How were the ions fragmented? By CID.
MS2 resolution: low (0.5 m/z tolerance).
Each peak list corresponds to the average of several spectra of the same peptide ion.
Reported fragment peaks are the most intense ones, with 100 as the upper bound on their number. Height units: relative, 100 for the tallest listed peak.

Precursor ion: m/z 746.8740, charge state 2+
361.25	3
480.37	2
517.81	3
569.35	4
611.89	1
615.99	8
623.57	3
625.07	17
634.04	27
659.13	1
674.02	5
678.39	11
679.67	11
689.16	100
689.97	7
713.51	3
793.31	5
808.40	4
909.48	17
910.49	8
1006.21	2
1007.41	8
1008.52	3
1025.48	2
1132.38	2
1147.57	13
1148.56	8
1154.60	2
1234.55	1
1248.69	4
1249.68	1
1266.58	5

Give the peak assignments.
y3: 361.25
b9-H3PO4++: 517.81
b5-H2O: 569.35
b11-H3PO4++: 625.07
y11-H3PO4++: 634.04
y6: 793.31
y7-H3PO4: 808.40
y8-H3PO4: 909.48
y8-H3PO4 13C: 910.49
y8: 1007.41
y8 13C: 1008.52
b9: 1132.38
b10-H3PO4: 1147.57
b10-H3PO4 13C: 1148.56
b11-H3PO4: 1248.69
b11-H3PO4 13C: 1249.68
y11-H3PO4: 1266.58

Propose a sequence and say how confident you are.
1. KLEDTLS(ph)QHITK 0.85
2. KLEDT(ph)LSQHITK 0.15

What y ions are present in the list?
y3, y6 and y8.

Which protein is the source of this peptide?
Zinc transporter ZIP1 (ZIP1, C6KST8), residues 130 to 141.

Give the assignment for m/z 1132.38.
The peak at m/z 1132.38 is b9: the first 9 residues (KLEDTLSQH), charge 1+.